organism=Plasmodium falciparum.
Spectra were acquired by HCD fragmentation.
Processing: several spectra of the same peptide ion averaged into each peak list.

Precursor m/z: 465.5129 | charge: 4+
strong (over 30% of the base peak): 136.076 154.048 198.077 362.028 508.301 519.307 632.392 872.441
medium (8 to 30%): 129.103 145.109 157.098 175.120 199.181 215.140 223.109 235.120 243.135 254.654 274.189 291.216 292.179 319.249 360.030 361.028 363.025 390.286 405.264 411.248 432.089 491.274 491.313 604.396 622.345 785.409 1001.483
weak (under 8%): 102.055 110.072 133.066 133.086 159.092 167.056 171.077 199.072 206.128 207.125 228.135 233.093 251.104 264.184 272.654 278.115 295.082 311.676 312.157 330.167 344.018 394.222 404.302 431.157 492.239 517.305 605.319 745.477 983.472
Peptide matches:
#1 [iTRAQ4plex]-FLNLLIESYNPHVR: firm
Mods: an iTRAQ 4-plex tag on the N-terminus; Formula: C84[13C]3H135N22[15N]O22; Theoretical neutral mass: 1858.0223 Da; Backbone bonds with an ion: 13 of 13; Residues the ladder does not order: none
Assigned peaks: y1 (175.12) | y2 (274.19) | y3 (411.25) | y3(2+) (206.13) | y4 (508.30) | y4(2+) (254.65) | y5 (622.35) | y5(2+) (311.68) | y6 (785.41) | y7 (872.44) | y8 (1001.48) | b1 (292.18) | b2 (405.26) | b3 (519.31) | b4 (632.39) | b5 (745.48) | y3-17 (394.22) | y4-17 (491.27) | y5-17 (605.32) | y8-18 (983.47) | y8-18(2+) (492.24) | a1 (264.18) | a3 (491.31) | a4 (604.40) | int(PH-28) (207.13) | int(IE-28) (215.14) | int(SY-28) (223.11) | int(LN) (228.14) | int(SY-18) (233.09) | int(PH) (235.12) | int(IE) (243.14) | int(SY) (251.10) | int(YN) (278.12) | int(IES-18) (312.16) | int(IES) (330.17) | immonium E (102.06) | immonium H (110.07) | immonium Y (136.08) | intact tag (145.11)